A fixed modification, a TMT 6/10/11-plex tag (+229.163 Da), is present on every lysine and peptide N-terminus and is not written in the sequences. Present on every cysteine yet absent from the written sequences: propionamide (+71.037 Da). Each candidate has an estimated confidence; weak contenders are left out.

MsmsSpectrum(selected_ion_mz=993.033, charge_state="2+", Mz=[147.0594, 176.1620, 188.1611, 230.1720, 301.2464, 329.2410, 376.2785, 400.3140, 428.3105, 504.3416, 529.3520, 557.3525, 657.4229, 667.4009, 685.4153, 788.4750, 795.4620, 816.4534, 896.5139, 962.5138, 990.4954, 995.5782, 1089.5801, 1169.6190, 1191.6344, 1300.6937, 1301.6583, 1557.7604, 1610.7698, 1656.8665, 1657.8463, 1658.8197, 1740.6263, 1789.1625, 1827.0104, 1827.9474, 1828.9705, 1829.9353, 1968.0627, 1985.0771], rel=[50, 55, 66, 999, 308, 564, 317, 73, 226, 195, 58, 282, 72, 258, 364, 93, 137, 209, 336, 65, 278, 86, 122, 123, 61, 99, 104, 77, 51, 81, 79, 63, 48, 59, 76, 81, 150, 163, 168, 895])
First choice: VVEQMCVTQYQK (prob. 99%)
Modifications: only the fixed ones; Intensity explained: 80%; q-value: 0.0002; Measured neutral mass: 1984.051 Da; Order taken from the database: none
Peak identities: 230.1720 = cleaved tag | 301.2464 = a1 | 329.2410 = b1 | 376.2785 = y1 | 400.3140 = a2 | 428.3105 = b2 | 504.3416 = y2 | 529.3520 = a3 | 557.3525 = b3 | 657.4229 = a4 | 667.4009 = y3 | 685.4153 = b4 | 795.4620 = y4 | 816.4534 = b5 | 896.5139 = y5 | 990.4954 = b6 | 995.5782 = y6 | 1089.5801 = b7 | 1169.6190 = y7 | 1301.6583 = b9-NH3 | 1557.7604 = y10 | 1985.0771 = parent

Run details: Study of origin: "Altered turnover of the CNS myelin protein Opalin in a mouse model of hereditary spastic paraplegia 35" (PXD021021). Sample origin: Mus musculus. Enzymatic digestion was performed using trypsin. The mass spectrometer used for acquisition was LTQ Orbitrap Velos. These are deconvoluted peaks, so an ion of higher charge, the precursor included, can appear at its 1+ m/z.